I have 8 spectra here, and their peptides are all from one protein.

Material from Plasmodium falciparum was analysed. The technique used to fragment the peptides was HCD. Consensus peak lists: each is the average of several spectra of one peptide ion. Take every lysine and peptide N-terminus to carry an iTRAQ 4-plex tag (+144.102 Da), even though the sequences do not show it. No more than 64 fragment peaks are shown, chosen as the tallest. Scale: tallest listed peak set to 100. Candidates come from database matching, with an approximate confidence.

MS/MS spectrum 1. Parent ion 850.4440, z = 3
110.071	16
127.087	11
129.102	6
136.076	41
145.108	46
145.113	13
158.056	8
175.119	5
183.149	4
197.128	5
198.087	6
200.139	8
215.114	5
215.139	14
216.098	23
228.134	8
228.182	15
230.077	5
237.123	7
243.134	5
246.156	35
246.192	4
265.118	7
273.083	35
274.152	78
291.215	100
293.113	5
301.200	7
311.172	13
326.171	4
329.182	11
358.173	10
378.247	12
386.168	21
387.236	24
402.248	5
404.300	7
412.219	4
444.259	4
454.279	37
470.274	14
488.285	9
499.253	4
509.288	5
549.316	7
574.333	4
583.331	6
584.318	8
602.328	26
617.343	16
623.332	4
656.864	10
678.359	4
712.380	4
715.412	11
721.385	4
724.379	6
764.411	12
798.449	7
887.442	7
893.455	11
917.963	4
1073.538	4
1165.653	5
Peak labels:
  136.076 immonium Y
  145.108 tag ion
  197.128 int(IT-H2O)
  198.087 int(TN-H2O)
  200.139 int(NL-CO)
  215.139 int(IT)
  216.098 int(TN)
  228.134 int(NL)
  237.123 int(TY-CO)
  246.156 a1
  265.118 int(TY)
  274.152 b1
  291.215 y1
  293.113 int(YE)
  311.172 int(ITN-H2O)
  329.182 int(ITN)
  387.236 b2
  402.248 int(KE)
  454.279 y2
  470.274 b3-H2O
  488.285 b3
  549.316 int(EFK)
  574.333 a4
  583.331 y6 2+
  584.318 b4-H2O
  602.328 b4
  617.343 y3
  656.864 y7 2+
  678.359 int(EEFK)
  712.380 y8-H2O 2+
  715.412 b5
  721.385 y8 2+
  764.411 y4
  798.449 b6-H2O
  893.455 y5
  917.963 y11 2+
  1073.538 y14-NH3 2+
  1165.653 y6
Peptide: EITNLTYEEFKEFYYK [confident]

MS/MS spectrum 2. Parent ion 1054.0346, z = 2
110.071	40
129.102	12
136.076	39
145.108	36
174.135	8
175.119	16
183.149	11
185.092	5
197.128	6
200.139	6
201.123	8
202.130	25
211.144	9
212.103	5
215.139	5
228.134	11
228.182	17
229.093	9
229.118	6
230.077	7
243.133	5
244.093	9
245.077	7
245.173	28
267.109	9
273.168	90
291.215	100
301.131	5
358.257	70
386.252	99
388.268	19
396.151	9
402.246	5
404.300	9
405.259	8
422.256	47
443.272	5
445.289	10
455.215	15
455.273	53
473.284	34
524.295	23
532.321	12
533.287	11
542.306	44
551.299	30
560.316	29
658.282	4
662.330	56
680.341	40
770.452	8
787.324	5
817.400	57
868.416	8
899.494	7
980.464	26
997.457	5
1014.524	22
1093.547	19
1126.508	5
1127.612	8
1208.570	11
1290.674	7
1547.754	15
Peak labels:
  110.071 immonium H
  136.076 immonium Y
  145.108 tag ion
  174.135 a1
  183.149 int(PL-CO)
  185.092 int(SP)
  201.123 int(LS)
  202.130 b1
  211.144 int(PL)
  215.139 int(LE-CO)
  229.118 int(DL)
  243.133 int(LE)
  245.077 int(ED)
  245.173 a2
  267.109 int(HE)
  273.168 b2
  291.215 y1
  301.131 int(YH)
  358.257 a3
  386.252 b3
  396.151 int(HEE)
  422.256 y2
  445.289 a4
  455.215 int(PLED)
  455.273 b4-H2O
  473.284 b4
  532.321 a5
  533.287 y3-H2O
  542.306 b5-H2O
  551.299 y3
  560.316 b5
  662.330 y4-H2O
  680.341 y4
  770.452 b7
  817.400 y5
  899.494 b8
  980.464 y6
  1014.524 b9
  1093.547 y7
  1127.612 b10
  1208.570 y8
  1290.674 b11
  1547.754 y11
Peptide: GALSSPLEDLYHEEMK [confident]

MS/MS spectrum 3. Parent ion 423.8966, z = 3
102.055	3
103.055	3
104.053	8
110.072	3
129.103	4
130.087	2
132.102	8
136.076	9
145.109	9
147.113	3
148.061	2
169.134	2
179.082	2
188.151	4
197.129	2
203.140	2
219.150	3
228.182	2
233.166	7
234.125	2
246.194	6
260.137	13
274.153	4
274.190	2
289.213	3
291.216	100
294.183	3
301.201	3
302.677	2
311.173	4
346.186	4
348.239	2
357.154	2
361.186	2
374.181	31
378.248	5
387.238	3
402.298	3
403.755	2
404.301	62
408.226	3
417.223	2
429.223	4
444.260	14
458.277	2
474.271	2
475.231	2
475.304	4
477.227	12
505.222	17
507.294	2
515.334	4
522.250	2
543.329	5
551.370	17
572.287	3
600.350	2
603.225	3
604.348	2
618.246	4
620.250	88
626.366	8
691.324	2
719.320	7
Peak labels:
  104.053 immonium M
  145.109 tag ion
  260.137 b1
  274.190 y1-NH3
  291.216 y1
  346.186 a2
  357.154 b2-NH3
  374.181 b2
  404.301 y2
  477.227 a3
  505.222 b3
  551.370 y3
  603.225 b4-NH3
  620.250 b4
  691.324 a5
  719.320 b5
Peptide: DNMDVFLK [confident]

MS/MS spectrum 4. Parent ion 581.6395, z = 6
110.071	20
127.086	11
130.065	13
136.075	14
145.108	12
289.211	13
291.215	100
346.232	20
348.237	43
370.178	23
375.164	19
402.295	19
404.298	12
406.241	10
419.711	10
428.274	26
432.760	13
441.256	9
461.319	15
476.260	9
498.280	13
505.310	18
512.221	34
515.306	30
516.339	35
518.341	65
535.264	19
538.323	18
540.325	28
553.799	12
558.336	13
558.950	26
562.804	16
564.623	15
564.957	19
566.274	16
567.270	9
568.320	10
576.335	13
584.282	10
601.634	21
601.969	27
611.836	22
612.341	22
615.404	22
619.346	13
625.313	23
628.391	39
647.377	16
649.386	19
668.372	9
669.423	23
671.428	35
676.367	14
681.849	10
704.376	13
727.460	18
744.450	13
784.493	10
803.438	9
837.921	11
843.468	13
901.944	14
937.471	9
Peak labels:
  110.071 immonium H
  136.075 immonium Y
  145.108 tag ion
  291.215 y1
  370.178 b5 2+
  375.164 b2
  419.711 b6 2+
  428.274 y2
  432.760 y6 2+
  498.280 y7 2+
  512.221 b3
  515.306 y3
  535.264 b11 3+
  553.799 y8-H2O 2+
  558.950 b12 3+
  562.804 y8 2+
  601.634 b13 3+
  601.969 b13 3+ iso1
  619.346 y9 2+
  625.313 b4
  628.391 y4
  676.367 y10 2+
  727.460 y5
  837.921 b12 2+
  901.944 b13 2+
  937.471 b14 2+
Peptide: DDHLNVTDKYNAQALFNLEMHVLSHK [confident]

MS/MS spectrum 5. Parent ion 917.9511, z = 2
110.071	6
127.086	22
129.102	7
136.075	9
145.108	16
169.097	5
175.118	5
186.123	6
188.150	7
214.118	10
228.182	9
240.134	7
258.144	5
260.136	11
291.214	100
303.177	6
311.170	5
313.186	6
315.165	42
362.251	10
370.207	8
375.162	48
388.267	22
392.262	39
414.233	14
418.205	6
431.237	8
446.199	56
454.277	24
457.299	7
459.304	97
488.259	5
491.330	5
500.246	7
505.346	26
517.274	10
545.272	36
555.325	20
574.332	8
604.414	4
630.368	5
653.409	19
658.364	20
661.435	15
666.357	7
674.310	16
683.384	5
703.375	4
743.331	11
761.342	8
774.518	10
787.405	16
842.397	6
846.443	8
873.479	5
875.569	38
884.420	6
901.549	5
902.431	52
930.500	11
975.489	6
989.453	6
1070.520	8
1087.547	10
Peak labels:
  136.075 immonium Y
  145.108 tag ion
  260.136 b1
  291.214 y1
  375.162 b2
  418.205 a3
  446.199 b3
  454.277 y2
  517.274 a4
  545.272 b4
  555.325 y3
  666.357 y4-NH3
  674.310 b5
  683.384 y4
  743.331 b6-H2O
  761.342 b6
  842.397 b7-H2O
  846.443 y5
  975.489 y6
  989.453 b8
Peptide: DDAVESVEYQTYK [confident]

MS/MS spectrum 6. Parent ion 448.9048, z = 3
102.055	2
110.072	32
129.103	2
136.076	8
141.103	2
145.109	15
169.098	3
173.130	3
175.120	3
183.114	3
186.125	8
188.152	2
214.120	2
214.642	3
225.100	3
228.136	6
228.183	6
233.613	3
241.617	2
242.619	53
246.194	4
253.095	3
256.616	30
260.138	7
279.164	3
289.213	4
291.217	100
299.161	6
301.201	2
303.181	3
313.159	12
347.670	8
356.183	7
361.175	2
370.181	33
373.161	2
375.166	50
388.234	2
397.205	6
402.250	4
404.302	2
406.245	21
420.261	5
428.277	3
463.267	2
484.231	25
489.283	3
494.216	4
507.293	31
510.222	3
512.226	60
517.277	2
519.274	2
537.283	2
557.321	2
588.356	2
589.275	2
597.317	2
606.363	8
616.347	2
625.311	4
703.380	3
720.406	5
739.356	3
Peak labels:
  110.072 immonium H
  145.109 tag ion
  186.125 int(NV-CO)
  214.120 int(NV)
  225.100 int(DH-CO)
  228.136 int(LN)
  253.095 int(DH)
  256.616 b3 2+
  260.138 b1
  291.217 y1
  313.159 b4 2+
  361.175 b5-H2O 2+
  370.181 b5 2+
  375.166 b2
  388.234 y2-H2O
  406.245 y2
  484.231 a3
  489.283 y3-H2O
  494.216 b3-H2O
  507.293 y3
  512.226 b3
  588.356 y4-H2O
  597.317 a4
  606.363 y4
  625.311 b4
  703.380 y5-NH3
  720.406 y5
  739.356 b5
Peptide: DDHLNVTDK [confident]

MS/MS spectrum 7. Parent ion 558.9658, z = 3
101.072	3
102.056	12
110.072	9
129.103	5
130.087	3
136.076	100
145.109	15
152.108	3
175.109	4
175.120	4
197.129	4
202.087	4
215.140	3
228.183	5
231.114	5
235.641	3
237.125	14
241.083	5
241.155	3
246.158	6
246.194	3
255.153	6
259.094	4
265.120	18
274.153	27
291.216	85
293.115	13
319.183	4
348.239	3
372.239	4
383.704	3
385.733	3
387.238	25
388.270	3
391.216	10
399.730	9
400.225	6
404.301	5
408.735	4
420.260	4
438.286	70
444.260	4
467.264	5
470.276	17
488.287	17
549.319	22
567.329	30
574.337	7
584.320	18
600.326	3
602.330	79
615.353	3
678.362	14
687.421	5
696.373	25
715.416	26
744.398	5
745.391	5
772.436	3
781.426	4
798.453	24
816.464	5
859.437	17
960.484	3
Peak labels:
  102.056 immonium E
  136.076 immonium Y
  145.109 tag ion
  197.129 int(IT-H2O)
  215.140 int(IT)
  237.125 int(TY-CO)
  241.083 int(EE-H2O)
  246.158 a1
  259.094 int(EE)
  265.120 int(TY)
  274.153 b1
  291.216 y1
  293.115 int(YE)
  387.238 b2
  438.286 y2
  470.276 b3-H2O
  488.287 b3
  549.319 y3-H2O
  567.329 y3
  574.337 a4
  584.320 b4-H2O
  602.330 b4
  678.362 y4-H2O
  687.421 a5
  696.373 y4
  715.416 b5
  798.453 b6-H2O
  816.464 b6
  859.437 y5
  960.484 y6
Peptide: EITNLTYEEFK [confident]

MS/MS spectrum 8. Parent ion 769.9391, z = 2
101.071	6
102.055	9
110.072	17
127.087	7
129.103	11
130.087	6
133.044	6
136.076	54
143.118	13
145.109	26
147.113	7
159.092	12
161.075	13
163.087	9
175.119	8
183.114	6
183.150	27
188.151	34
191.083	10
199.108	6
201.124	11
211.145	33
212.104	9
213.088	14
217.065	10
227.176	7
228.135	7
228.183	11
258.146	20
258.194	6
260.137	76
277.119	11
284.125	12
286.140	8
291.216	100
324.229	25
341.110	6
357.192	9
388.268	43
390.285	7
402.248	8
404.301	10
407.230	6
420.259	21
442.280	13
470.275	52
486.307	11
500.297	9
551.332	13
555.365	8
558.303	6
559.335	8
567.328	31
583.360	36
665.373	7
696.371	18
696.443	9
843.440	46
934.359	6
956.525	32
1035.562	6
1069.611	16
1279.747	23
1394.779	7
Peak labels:
  102.055 immonium E
  145.109 tag ion
  183.150 int(PL-CO)
  211.145 int(PL)
  227.176 int(LL)
  260.137 b1
  277.119 int(FE)
  291.216 y1
  324.229 int(PLL)
  357.192 b2
  402.248 y2-H2O
  420.259 y2
  442.280 a3
  470.275 b3
  555.365 a4
  567.328 y3
  583.360 b4
  696.371 y4
  696.443 b5
  843.440 y5
  956.525 y6
  1069.611 y7
  1279.747 y9
Peptide: DPLLIFEFEK [confident]

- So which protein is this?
  Falcilysin (FLN, Q76NL8).

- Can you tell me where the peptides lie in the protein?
  GALSSPLEDLYHEEMK (246-261), EITNLTYEEFK (279-289), EITNLTYEEFKEFYYK (279-294), DDAVESVEYQTYK (332-344), DPLLIFEFEK (540-549), DNMDVFLK (686-693), DDHLNVTDK (800-808), DDHLNVTDKYNAQALFNLEMHVLSHK (800-825).

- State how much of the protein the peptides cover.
  Coverage by residue: 89 of 1193 (7%).